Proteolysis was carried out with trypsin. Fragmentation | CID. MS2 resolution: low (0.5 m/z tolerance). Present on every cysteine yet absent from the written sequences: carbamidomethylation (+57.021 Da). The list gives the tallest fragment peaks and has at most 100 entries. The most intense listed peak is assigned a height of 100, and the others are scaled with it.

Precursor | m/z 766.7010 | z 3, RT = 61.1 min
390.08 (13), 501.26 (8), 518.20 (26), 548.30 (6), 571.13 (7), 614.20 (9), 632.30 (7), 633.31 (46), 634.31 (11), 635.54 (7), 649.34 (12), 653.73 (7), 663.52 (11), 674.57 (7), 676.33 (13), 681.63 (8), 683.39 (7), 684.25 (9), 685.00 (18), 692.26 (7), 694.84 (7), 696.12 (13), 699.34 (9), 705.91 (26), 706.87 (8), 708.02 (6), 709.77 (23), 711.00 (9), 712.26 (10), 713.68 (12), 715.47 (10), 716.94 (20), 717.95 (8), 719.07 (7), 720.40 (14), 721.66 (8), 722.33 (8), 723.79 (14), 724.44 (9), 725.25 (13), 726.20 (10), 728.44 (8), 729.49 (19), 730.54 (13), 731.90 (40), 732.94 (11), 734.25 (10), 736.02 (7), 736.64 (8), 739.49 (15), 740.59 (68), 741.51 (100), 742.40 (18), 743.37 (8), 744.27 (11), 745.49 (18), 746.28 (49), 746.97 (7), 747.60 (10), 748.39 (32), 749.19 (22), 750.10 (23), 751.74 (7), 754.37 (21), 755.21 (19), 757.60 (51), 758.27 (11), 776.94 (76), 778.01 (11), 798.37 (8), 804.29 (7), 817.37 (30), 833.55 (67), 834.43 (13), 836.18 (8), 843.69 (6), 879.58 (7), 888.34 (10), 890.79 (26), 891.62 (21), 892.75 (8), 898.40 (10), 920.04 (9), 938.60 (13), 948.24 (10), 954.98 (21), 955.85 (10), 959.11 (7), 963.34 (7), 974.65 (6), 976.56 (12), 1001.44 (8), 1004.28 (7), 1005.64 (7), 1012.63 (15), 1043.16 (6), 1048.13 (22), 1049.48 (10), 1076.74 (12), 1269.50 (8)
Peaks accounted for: 390.08 y4 | 518.20 y6 | 633.31 y7 | 746.28 y8 | 817.37 y9 | 888.34 y10 | 1001.44 y11 | 938.60 b8 | 649.34 b11++ | 705.91 b12++ | 741.51 b13++ | 776.94 b14++ | 833.55 b15++ | 890.79 b16++ | 954.98 b18++ | 1012.63 b19++ | 1048.13 b20++ | 1076.74 b21++ | 634.31 y7 isotope
Best match: LADLMEQHTEELAALDGADAGK [secure]
Precursor error: -1.5 ppm
Backbone bonds with an ion: 11 of 21
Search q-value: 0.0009
Residues the ladder does not order: L1-H8, T9-E11, G17-A18